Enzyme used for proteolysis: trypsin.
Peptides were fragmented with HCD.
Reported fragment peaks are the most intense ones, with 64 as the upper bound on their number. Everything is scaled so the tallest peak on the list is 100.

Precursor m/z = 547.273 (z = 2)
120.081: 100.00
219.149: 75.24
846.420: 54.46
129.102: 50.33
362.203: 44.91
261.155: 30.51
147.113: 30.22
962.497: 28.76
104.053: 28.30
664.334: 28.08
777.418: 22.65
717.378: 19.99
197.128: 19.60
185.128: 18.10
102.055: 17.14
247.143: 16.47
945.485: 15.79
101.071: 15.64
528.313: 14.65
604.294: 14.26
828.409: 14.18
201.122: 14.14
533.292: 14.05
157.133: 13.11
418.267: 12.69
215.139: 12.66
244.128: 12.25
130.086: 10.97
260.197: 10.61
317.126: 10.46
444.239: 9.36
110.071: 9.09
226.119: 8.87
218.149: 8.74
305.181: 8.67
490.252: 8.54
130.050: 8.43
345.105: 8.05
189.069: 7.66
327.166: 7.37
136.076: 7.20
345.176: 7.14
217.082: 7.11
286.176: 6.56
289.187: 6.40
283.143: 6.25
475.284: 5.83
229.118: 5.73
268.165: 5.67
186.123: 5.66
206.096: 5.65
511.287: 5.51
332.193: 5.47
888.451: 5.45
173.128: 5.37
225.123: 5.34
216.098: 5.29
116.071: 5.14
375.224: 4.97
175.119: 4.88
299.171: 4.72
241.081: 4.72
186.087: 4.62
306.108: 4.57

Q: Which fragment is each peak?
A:
y1	147.113
y2	218.149
y3	305.181
y4	418.267
y5	533.292
y6	664.334
y7	777.418
y9	962.497
b2	189.069
b3	317.126
y1-H2O	129.102
y1-NH3	130.086
y2-NH3	201.122
y8-NH3	888.451
y8-H2O++	444.239
internal GQL	299.171
imm Q	101.071
imm M	104.053

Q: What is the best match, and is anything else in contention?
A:
* MGQLMDLSAK (prob. 99%)
Probably co-isolated: FVELNDDLK [z=2] - b2 247.143, y2 260.197, y3 375.224, y4 490.252, y5 604.294, y6 717.378, y7 846.420, y8 945.485